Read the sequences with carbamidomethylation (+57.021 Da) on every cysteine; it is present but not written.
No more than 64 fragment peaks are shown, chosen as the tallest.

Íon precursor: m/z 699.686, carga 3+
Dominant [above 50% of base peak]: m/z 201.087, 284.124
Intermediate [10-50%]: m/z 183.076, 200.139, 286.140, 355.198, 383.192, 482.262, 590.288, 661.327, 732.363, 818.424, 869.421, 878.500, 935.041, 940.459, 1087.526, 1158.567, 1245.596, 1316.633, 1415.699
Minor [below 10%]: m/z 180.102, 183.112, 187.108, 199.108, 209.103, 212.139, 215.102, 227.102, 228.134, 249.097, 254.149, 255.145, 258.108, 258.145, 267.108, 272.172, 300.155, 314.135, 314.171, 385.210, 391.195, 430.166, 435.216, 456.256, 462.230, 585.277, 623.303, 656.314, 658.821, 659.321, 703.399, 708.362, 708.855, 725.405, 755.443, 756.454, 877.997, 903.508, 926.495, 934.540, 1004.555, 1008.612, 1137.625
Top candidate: EAVPADVVASAFAHAAQASER
Probability: 0.99
Formula: C90H141N27O31
Intensity explained: 71%
Backbone bonds with an ion: 14 of 20
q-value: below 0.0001
Protein: Glyceraldehyde-3-phosphate dehydrogenase-like protein (LMXM_34_4750, E9B703)
Location: 259-279
Species: Leishmania mexicana
Residues the ladder does not order: E1-A2, P4-V7, S19-R21
Assignments:
y3	391.195
y4	462.230
y5	590.288
y6	661.327
y7	732.363
y8	869.421
y8^2+	435.216
y9	940.459
y10	1087.526
y11	1158.567
y12	1245.596
y12^2+	623.303
y13	1316.633
y13^2+	658.821
y14	1415.699
b2	201.087
b3	300.155
b2-18	183.076
DV-28 internal	187.108
AH internal	209.103
DV internal	215.102
VAS internal	258.145
PAD internal	284.124
ADV internal	286.140
DVV internal	314.171
VPAD internal	383.192
ADVV internal	385.210
PADVV internal	482.262
y13^2+ iso1	659.321

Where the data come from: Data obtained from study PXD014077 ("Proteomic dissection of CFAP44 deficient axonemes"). Sample organism: Leishmania mexicana MHOM/GT/2001/U1103. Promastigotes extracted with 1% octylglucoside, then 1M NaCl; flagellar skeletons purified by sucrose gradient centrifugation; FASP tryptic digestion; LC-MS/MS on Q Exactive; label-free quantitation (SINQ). Sample details: strain: MHOM/GT/2001/U1103 Cas9 T7; material: flagellar skeletons (axonemes) of promastigotes; genotype: parental (Cas9 T7); extract: detergent- and salt-insoluble flagellar skeleton fraction. Enzyme: trypsin. Instrument: Q Exactive (fragmentation by HCD).